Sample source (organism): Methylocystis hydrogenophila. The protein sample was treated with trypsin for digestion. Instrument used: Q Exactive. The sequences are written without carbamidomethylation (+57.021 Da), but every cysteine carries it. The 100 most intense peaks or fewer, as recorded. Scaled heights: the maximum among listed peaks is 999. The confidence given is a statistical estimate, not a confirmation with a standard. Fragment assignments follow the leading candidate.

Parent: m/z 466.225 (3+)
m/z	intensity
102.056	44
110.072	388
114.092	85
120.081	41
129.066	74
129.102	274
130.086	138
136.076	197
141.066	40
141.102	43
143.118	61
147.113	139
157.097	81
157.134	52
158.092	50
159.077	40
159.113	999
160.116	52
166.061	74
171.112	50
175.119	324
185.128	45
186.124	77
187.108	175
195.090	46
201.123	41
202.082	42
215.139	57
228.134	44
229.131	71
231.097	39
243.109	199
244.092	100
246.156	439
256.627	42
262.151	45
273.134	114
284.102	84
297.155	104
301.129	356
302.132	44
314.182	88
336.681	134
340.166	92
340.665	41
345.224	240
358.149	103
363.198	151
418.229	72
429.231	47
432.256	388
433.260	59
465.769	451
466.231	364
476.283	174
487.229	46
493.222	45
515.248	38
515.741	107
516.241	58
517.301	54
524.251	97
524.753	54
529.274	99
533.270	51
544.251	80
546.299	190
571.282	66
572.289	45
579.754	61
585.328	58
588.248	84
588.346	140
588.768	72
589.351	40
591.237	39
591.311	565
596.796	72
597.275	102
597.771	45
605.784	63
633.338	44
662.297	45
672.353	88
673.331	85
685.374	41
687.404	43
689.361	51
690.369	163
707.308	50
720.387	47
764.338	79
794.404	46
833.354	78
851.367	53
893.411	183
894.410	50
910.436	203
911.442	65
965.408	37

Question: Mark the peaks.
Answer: 110.072 -> imm(H); 136.076 -> imm(Y); 143.118 -> internal VA-CO; 158.092 -> y1-NH3; 159.113 -> a2; 160.116 -> a2+i; 171.112 -> internal VA; 175.119 -> y1; 187.108 -> b2; 202.082 -> internal SN; 229.131 -> y2-NH3; 246.156 -> y2; 273.134 -> internal YH-CO; 301.129 -> internal YH; 302.132 -> internal YH+i; 345.224 -> y3; 358.149 -> internal YHG; 432.256 -> y4; 433.260 -> y4+i; 487.229 -> b4; 515.248 -> y10-H2O(2+); 515.741 -> y10-NH3(2+); 516.241 -> y10-NH3(2+)+i; 524.251 -> y10(2+); 524.753 -> y10(2+)+i; 529.274 -> y5-NH3; 544.251 -> b5; 546.299 -> y5; 597.275 -> y11-NH3(2+); 597.771 -> y11-NH3(2+)+i; 605.784 -> y11(2+); 633.338 -> y6; 673.331 -> y7-NH3; 707.308 -> b6; 764.338 -> b7; 833.354 -> b8-H2O; 851.367 -> b8; 893.411 -> y9-NH3; 894.410 -> y9-NH3+i; 910.436 -> y9; 911.442 -> y9+i; 965.408 -> b9

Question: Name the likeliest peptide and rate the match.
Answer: SVYHGYGSNSVAR (0.99)
Further peaks fit a co-eluting peptide: GDAVAVDGVK (2+), giving 147.113 -> y1; 244.092 -> b3; 418.229 -> y4; 517.301 -> y5; 687.404 -> y7